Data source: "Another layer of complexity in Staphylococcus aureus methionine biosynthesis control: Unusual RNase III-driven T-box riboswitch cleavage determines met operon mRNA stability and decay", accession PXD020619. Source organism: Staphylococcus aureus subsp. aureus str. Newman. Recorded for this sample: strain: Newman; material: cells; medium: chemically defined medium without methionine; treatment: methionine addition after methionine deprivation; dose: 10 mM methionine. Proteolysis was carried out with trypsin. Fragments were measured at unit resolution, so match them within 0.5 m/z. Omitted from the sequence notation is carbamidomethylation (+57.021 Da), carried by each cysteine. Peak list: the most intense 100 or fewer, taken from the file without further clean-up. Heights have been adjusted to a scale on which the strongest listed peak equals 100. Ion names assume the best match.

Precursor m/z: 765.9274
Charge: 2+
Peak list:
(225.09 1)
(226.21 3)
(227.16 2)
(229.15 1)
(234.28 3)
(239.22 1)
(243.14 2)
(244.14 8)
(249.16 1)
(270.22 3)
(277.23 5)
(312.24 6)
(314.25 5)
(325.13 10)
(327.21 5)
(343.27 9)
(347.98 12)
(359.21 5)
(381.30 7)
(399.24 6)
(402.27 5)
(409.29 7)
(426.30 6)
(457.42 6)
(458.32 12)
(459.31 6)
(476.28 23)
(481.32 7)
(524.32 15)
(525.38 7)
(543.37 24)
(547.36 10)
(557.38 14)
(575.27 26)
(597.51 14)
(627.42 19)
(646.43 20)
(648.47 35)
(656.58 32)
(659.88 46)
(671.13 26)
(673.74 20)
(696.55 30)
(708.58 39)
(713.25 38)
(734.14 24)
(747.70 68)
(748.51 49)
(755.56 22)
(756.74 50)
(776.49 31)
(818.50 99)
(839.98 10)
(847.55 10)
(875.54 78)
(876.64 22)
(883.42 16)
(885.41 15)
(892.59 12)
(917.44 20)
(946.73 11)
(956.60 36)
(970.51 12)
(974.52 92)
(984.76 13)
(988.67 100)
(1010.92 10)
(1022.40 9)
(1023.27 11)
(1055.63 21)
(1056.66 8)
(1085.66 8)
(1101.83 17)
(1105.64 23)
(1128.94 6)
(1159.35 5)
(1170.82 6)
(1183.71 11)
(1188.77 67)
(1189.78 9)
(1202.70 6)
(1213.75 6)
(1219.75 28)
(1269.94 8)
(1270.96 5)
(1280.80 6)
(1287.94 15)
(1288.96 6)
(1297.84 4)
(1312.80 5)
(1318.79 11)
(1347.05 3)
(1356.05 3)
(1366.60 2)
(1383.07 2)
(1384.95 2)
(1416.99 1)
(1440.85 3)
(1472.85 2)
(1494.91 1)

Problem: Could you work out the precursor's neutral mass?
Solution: 1529.840 Da, which is the difference m/z − 1.00728 multiplied by 2.

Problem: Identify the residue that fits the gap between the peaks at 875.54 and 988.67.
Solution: Observed difference: 113.13. Matching residue: leucine or isoleucine (L/I). Residue mass: 113.08.

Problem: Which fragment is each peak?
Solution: 226.21 b2-H2O, 244.14 b2, 343.27 b3, 402.27 a4, 458.32 y4-H2O, 476.28 y4, 543.37 b5, 547.36 y5, 648.47 y6, 656.58 b6, 708.58 y13²⁺, 755.56 b7, 756.74 precursor-H2O²⁺, 776.49 y7, 875.54 y8, 876.64 y8 M+1, 984.76 b9, 988.67 y9, 1055.63 b10, 1056.66 b10 M+1, 1101.83 y10, 1170.82 y11-H2O, 1188.77 y11, 1189.78 y11 M+1, 1269.94 y12-H2O, 1270.96 y12-H2O M+1, 1287.94 y12, 1288.96 y12 M+1

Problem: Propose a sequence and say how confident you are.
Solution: DKVSIIVQTAETAR (0.99)

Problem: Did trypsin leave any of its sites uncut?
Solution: The enzyme failed to cut after K2, giving a count of 1.

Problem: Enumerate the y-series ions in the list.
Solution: y4, y5, y6, y7, y8, y9, y10, y11, y12 and y13.

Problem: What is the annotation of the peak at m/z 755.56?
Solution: The peak at m/z 755.56 is the ion b7, which here means the first 7 residues (DKVSIIV), charge 1+.